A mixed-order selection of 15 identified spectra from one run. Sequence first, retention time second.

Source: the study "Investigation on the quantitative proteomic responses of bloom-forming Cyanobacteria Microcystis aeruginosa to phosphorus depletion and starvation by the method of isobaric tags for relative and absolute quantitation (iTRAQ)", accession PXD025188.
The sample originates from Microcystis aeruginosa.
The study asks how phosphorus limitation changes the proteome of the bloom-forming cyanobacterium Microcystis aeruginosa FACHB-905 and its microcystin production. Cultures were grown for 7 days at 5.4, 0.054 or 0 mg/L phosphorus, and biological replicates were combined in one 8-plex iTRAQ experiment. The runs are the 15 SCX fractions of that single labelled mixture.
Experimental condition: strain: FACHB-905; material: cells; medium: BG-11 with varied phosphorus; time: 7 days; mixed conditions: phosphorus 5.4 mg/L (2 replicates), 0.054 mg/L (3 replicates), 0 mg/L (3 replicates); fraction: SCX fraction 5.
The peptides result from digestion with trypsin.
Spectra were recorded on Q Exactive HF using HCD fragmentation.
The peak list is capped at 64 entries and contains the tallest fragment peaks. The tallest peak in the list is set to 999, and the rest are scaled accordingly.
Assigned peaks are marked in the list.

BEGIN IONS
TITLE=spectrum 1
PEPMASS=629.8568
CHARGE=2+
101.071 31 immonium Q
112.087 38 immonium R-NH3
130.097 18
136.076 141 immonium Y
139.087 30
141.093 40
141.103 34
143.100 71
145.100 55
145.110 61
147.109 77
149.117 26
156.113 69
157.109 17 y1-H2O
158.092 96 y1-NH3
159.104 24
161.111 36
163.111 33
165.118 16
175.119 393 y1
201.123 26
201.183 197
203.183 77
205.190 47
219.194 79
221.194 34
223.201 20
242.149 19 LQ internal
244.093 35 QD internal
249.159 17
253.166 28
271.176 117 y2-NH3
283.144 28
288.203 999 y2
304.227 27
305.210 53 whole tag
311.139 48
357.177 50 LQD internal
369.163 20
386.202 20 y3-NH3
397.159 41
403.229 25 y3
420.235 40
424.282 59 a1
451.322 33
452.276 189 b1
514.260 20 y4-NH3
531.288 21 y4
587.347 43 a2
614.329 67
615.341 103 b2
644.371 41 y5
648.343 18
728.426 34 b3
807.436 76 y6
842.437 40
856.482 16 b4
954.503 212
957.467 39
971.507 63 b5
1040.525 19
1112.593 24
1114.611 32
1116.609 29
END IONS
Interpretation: [iTRAQ8plex]-FYLQDLR (prob. 0.99)
tR = 31.0 min

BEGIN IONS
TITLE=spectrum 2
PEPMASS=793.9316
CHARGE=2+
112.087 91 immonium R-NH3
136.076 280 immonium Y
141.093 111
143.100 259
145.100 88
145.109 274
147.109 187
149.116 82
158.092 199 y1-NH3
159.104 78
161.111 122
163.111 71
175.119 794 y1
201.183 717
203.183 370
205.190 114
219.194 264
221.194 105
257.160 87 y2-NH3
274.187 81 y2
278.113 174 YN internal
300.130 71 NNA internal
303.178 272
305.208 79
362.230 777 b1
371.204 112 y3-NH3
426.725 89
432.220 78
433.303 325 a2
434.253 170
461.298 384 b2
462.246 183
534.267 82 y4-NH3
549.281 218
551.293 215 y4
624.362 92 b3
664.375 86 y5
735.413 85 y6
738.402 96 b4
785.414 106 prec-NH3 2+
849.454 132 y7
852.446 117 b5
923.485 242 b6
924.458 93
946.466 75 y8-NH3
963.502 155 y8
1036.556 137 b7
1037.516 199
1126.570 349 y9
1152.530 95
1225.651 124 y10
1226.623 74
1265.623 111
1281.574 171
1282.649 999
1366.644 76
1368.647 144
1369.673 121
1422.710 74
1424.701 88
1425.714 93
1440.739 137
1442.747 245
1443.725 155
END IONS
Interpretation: [iTRAQ8plex]-GVYNNAIYNVR (prob. 0.99)
tR = 23.5 min

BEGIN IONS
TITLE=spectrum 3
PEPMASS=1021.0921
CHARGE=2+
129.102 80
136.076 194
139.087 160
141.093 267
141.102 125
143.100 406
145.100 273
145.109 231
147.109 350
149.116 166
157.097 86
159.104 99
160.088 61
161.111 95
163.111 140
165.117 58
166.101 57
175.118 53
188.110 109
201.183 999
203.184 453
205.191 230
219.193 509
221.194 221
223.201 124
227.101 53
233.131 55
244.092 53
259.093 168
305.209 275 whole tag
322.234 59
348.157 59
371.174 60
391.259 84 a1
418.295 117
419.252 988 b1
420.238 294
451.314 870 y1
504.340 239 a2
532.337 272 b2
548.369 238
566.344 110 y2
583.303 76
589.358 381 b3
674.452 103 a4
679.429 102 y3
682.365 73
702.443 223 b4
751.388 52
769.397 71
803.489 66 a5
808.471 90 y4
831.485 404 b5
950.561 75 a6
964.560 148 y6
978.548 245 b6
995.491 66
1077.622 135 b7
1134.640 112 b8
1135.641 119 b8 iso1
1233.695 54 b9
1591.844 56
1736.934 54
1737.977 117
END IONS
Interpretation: [iTRAQ8plex]-NLGLEFVGVELDK[iTRAQ8plex] (prob. 0.99)
tR = 39.5 min

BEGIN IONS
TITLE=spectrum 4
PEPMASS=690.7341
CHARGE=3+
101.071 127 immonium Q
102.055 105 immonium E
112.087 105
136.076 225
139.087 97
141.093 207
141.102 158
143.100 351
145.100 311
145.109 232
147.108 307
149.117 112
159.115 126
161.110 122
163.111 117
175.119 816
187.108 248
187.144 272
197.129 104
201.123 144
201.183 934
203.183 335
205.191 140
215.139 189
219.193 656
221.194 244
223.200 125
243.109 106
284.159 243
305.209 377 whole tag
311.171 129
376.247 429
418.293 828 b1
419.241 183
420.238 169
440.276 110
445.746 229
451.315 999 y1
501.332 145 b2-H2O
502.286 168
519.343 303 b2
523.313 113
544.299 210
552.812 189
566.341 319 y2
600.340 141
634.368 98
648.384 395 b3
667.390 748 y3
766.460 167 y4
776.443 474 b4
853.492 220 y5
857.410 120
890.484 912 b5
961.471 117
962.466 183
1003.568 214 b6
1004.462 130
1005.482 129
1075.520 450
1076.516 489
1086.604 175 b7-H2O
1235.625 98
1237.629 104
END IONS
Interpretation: [iTRAQ8plex]-LTEQNITLSVTDK[iTRAQ8plex] (prob. 0.99)
tR = 28.9 min

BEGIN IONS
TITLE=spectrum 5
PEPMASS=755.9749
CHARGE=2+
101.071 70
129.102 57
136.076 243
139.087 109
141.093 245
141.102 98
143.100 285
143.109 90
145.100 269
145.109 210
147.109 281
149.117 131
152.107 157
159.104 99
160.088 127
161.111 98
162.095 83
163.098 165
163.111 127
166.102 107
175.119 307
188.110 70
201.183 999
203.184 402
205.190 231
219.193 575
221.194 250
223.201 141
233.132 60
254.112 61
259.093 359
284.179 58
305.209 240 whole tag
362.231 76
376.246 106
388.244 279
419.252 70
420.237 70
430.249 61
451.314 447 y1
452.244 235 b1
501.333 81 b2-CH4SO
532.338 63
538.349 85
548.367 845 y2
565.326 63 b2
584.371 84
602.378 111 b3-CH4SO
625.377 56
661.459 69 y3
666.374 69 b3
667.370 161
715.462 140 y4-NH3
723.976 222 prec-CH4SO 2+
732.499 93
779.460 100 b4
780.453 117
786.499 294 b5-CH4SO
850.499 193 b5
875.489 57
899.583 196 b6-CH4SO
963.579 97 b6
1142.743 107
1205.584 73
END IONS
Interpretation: [iTRAQ8plex]-M[Oxidation]LTIALPK[iTRAQ8plex] (prob. 0.99)
tR = 28.1 min

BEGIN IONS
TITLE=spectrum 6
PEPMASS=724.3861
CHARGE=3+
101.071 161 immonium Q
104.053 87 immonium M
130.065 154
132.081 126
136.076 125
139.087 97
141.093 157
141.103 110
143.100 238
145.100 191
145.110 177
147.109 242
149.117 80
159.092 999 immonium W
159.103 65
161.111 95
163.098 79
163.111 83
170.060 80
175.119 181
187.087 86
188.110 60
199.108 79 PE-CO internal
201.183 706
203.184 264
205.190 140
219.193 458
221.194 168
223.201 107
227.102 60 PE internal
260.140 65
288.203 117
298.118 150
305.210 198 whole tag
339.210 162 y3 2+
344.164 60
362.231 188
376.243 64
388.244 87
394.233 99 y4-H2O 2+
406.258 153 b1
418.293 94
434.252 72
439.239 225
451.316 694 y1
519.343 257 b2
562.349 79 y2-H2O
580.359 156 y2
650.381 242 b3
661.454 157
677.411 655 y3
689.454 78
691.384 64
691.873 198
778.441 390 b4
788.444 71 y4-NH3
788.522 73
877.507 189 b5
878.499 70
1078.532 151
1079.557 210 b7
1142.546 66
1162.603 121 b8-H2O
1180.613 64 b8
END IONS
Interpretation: [iTRAQ8plex]-TLMQVSDTWQPEK[iTRAQ8plex] (prob. 0.90)
tR = 30.4 min

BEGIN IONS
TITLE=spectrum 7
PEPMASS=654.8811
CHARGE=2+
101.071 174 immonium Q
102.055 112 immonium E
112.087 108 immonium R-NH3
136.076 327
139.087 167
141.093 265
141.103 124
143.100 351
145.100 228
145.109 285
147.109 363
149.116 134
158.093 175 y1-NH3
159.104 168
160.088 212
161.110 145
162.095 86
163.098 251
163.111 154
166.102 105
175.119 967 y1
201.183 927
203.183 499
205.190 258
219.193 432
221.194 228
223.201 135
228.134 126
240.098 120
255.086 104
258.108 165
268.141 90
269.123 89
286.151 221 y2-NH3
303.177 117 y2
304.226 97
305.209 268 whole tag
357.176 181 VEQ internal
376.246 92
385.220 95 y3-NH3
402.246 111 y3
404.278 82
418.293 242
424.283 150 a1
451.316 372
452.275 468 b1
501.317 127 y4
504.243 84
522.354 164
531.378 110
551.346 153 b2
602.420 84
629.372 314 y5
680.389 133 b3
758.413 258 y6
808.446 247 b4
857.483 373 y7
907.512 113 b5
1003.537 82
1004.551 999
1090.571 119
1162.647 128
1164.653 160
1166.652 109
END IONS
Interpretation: [iTRAQ8plex]-FVEQVVQR (prob. 0.99)
tR = 26.5 min

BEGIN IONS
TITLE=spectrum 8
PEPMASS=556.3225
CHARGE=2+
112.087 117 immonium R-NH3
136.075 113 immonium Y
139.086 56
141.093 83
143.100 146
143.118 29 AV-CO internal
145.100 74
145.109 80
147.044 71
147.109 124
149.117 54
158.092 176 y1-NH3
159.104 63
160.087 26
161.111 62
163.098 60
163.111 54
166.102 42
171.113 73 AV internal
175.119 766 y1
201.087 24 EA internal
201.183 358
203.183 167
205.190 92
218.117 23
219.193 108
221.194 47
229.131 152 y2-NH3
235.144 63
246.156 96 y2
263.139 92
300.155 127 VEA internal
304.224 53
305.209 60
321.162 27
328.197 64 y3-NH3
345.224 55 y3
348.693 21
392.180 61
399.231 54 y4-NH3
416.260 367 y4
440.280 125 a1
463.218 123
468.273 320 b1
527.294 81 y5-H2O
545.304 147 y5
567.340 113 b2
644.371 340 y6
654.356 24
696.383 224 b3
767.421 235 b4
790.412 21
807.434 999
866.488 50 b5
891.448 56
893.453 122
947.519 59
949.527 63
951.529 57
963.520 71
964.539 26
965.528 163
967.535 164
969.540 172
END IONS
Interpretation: [iTRAQ8plex]-YVEAVAR (prob. 0.99)
tR = 20.3 min

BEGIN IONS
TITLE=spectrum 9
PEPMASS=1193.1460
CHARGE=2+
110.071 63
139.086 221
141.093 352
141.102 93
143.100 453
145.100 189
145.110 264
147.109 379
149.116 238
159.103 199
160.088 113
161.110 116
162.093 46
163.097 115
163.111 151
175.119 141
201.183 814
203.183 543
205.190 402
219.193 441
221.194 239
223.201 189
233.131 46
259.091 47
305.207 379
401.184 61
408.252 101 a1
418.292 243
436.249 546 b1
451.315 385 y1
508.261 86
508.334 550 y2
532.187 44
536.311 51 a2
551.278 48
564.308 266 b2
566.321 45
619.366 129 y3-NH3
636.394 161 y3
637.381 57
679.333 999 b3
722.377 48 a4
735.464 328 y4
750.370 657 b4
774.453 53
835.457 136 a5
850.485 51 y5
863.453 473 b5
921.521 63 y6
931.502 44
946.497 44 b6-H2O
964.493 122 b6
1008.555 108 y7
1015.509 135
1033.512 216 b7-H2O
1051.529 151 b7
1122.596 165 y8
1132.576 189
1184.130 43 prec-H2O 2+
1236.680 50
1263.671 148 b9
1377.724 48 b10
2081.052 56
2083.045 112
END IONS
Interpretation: [iTRAQ8plex]-MQDAITSVINSADVQGK[iTRAQ8plex] (prob. 0.99)
tR = 41.4 min

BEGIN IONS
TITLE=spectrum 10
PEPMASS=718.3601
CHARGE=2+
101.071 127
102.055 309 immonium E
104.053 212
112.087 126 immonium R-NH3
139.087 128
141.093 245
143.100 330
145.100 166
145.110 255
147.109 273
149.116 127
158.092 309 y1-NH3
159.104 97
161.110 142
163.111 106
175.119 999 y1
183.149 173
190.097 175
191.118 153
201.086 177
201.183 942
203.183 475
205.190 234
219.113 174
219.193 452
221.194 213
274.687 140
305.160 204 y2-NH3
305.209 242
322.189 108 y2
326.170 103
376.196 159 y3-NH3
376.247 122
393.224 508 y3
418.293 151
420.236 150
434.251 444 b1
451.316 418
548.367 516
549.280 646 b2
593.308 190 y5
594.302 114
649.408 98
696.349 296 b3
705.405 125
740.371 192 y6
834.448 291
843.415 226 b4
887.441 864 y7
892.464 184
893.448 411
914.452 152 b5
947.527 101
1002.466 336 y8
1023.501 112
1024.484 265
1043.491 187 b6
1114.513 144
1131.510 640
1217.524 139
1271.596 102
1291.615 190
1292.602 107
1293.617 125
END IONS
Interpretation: [iTRAQ8plex]-EDFFAEAFR (prob. 0.99)
tR = 39.6 min

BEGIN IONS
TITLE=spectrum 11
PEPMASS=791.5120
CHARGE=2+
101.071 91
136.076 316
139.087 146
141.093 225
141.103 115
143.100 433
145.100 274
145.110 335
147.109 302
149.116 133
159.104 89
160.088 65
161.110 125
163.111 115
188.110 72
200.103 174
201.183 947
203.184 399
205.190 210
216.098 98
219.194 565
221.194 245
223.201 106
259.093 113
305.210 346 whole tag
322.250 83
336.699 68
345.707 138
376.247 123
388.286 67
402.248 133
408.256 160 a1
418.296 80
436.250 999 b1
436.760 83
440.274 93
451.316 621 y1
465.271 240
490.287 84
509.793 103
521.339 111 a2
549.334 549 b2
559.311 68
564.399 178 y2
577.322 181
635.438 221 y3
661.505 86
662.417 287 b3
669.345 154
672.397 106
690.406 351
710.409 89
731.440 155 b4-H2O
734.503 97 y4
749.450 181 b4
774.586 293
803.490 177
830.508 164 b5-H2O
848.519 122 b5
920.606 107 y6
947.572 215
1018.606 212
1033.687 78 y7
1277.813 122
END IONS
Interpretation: [iTRAQ8plex]-MIISVVALK[iTRAQ8plex] (prob. 0.99)
tR = 37.6 min

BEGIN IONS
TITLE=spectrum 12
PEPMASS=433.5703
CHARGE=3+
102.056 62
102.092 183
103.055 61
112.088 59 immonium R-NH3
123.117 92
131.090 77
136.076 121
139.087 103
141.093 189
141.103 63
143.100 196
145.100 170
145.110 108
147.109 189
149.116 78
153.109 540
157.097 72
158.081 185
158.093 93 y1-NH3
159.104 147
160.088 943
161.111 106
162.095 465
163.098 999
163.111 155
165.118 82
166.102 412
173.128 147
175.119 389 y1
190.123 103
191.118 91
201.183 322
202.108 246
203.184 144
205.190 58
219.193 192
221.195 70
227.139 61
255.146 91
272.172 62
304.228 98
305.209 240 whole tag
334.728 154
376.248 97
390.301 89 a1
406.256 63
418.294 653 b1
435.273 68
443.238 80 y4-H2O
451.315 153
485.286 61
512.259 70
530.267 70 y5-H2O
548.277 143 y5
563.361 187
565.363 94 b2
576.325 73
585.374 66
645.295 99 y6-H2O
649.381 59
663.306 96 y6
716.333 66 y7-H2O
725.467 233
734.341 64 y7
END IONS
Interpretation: [iTRAQ8plex]-LFADSSAQR (prob. 0.99)
tR = 17.3 min

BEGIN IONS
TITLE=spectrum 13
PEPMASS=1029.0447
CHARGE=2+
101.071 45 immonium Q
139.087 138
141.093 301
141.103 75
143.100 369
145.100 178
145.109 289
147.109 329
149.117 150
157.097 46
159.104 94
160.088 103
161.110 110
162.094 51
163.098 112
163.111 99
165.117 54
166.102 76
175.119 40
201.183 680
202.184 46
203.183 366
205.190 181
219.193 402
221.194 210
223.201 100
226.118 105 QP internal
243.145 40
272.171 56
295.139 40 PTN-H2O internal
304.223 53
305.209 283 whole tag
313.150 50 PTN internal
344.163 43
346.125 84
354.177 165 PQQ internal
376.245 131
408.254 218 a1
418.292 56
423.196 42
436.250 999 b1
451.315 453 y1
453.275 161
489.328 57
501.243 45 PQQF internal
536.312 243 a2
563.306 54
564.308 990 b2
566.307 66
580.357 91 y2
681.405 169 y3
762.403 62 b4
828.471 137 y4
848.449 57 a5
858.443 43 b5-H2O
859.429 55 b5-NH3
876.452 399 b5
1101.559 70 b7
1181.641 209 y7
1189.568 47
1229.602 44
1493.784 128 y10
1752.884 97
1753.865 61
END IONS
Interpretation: [iTRAQ8plex]-MQPTNPQQFTEK[iTRAQ8plex] (prob. 0.99)
tR = 22.0 min

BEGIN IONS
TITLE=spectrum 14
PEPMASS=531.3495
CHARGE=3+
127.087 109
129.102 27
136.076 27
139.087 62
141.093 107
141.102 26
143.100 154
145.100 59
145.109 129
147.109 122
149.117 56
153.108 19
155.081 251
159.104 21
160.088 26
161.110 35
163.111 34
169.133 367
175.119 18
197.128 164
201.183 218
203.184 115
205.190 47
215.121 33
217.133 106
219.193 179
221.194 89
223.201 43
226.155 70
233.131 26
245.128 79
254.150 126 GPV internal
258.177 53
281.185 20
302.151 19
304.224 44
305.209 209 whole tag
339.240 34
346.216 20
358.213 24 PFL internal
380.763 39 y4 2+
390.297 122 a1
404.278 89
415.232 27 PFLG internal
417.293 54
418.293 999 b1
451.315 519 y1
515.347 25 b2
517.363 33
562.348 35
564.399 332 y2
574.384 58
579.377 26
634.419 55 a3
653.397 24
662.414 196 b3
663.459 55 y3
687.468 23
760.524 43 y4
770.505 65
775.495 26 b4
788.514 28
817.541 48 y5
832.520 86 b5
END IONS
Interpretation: [iTRAQ8plex]-IPFLGPVIK[iTRAQ8plex] (prob. 0.99)
tR = 39.0 min

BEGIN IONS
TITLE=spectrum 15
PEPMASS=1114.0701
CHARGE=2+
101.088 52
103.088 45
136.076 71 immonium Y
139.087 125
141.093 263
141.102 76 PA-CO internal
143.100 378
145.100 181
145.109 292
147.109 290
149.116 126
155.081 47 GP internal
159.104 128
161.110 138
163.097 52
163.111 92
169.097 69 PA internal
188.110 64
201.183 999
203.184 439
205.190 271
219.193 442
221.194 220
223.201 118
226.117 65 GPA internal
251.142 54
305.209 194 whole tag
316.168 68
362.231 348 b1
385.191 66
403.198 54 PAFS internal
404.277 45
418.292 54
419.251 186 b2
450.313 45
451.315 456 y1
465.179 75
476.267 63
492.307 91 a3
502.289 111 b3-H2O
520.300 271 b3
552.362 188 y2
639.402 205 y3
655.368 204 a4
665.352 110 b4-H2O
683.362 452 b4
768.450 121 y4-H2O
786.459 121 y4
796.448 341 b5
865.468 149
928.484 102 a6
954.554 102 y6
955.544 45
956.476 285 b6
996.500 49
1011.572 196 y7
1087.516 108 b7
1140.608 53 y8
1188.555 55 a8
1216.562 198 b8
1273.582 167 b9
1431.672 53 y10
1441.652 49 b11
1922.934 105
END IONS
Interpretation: [iTRAQ8plex]-GGTYLC[Carbamidomethyl]MEGPAFSTK[iTRAQ8plex] (prob. 0.99)
tR = 29.9 min